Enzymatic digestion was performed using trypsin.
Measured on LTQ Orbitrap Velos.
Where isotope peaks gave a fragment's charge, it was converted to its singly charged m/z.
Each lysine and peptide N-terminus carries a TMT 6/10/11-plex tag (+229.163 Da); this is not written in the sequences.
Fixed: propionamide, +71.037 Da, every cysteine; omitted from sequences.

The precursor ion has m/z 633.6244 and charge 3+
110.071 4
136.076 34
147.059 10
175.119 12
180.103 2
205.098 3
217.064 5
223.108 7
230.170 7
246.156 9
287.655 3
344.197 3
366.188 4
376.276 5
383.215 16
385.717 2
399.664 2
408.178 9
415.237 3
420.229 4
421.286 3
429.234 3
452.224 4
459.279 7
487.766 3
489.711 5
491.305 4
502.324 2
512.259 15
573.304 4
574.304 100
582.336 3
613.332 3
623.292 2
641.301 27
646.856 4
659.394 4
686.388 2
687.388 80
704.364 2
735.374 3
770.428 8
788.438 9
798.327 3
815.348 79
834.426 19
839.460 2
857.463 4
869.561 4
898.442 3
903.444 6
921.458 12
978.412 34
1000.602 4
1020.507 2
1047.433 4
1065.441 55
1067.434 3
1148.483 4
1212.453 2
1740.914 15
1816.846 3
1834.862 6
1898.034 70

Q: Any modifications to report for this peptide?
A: Yes. To be listed: oxidation on M6.

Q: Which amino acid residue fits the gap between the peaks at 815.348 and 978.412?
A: With a residue mass of 163.063, tyrosine (Y) matches the gap of 163.064.

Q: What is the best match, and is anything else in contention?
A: ASADLM(+15.99)SYCEEHAR
Estimated probability: 99%

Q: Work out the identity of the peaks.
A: H immonium 110.071, Y immonium 136.076, y1 175.119, intact tag 230.170, y2 246.156, y3-NH3 366.188, y3 383.215, y6-NH3++ 399.664, y6++ 408.178, b3 459.279, y7++ 489.711, y4 512.259, b4 574.304, y5-H2O 623.292, y5 641.301, a5 659.394, b5 687.388, b6-CH4SO 770.428, y6-NH3 798.327, y6 815.348, b6 834.426, b7-CH4SO 857.463, b7-H2O 903.444, b7 921.458, y7 978.412, y8-H2O 1047.433, y8 1065.441, y9-CH4SO 1148.483

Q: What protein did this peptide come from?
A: Guanine nucleotide-binding protein G(I)/G(S)/G(O) subunit gamma-12 (Gng12, Q9DAS9), residues 35 to 48.